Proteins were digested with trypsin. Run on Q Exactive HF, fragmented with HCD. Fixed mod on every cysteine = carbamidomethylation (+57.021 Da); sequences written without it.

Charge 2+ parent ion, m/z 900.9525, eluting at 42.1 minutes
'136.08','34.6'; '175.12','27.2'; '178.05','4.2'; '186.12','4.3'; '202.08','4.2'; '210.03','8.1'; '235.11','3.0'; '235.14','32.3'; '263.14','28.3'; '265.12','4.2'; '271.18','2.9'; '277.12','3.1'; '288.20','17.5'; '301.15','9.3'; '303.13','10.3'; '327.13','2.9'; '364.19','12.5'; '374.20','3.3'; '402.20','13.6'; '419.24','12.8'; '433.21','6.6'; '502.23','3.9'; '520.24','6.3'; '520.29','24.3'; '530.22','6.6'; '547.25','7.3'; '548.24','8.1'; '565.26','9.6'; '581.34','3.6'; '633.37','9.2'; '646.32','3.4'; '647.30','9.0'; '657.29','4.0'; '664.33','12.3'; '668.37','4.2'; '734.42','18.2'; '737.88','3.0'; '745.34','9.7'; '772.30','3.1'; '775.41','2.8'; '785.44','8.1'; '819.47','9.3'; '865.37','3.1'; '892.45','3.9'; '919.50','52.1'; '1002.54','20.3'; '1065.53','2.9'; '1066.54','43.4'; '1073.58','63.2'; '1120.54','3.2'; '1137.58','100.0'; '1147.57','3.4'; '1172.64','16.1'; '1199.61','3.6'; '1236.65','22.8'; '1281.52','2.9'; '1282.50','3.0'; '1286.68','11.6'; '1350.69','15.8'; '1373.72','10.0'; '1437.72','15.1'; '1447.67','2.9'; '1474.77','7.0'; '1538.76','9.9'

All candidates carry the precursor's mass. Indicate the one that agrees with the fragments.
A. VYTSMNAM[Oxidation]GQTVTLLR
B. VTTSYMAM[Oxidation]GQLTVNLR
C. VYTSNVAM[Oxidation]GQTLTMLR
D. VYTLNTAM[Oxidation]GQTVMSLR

C. Totals of matched b and y ions: 7 for A, 2 for B, 17 for C and 6 for D.

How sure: 0.99
Peak labels:
- 1137.58: y10
- 1073.58: y10-CH4SO
- 919.50: y8
- 1066.54: y9
- 136.08: immonium Y
- 235.14: a2
- 263.14: b2
- 175.12: y1
- 520.29: y4
- 1236.65: y11
- 1002.54: y9-CH4SO
- 734.42: y6
- 288.20: y2
- 1172.64: y11-CH4SO
- 1350.69: y12
- 1437.72: y13
- 402.20: internal TSNV
- 419.24: y3
- 364.19: b3
- 664.33: b6
- 1286.68: y12-CH4SO
- 303.13: internal TSN
- 1373.72: y13-CH4SO
- 1538.76: y14
- 565.26: b5
- 301.15: internal SNV
- 633.37: y5
- 647.30: b6-NH3
- 548.24: b5-NH3
- 547.25: b5-H2O
- 1474.77: y14-CH4SO
- 433.21: b4-H2O
- 265.12: internal YT
- 202.08: internal SN
- 646.32: b6-H2O
- 865.37: b8-NH3
- 271.18: y2-NH3